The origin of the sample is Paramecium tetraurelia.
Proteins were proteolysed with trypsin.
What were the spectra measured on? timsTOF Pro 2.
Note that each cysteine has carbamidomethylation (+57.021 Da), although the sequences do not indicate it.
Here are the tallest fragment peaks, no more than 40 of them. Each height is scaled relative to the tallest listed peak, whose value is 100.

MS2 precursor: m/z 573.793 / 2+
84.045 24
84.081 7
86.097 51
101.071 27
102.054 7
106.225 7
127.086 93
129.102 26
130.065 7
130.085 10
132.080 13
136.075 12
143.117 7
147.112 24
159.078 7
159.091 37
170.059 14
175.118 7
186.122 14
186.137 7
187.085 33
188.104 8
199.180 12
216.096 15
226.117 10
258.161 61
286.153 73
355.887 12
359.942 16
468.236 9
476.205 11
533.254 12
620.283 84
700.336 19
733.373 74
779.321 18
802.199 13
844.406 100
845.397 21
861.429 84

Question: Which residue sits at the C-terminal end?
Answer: Lysine (K).

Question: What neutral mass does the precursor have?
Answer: It comes to 1145.571 Da, via (m/z − 1.00728) × 2.

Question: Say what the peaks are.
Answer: immonium E-H2O = 84.05, immonium K-NH3 = 84.08, immonium L/I = 86.10, immonium Q = 101.07, immonium E = 102.05, y1-H2O = 129.10, y1-NH3 = 130.09, y1 = 147.11, immonium W = 159.09, internal SQ-CO = 188.10, internal SQ = 216.10, a2 = 258.16, b2 = 286.15, y4 = 533.25, y5 = 620.28, y6 = 733.37, y7-NH3 = 844.41, y7 = 861.43

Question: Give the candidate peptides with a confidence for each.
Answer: VWQISQEEK, high

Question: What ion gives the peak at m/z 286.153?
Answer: Peak at m/z 286.153, assigned b2: the first 2 residues (VW), charge 1+.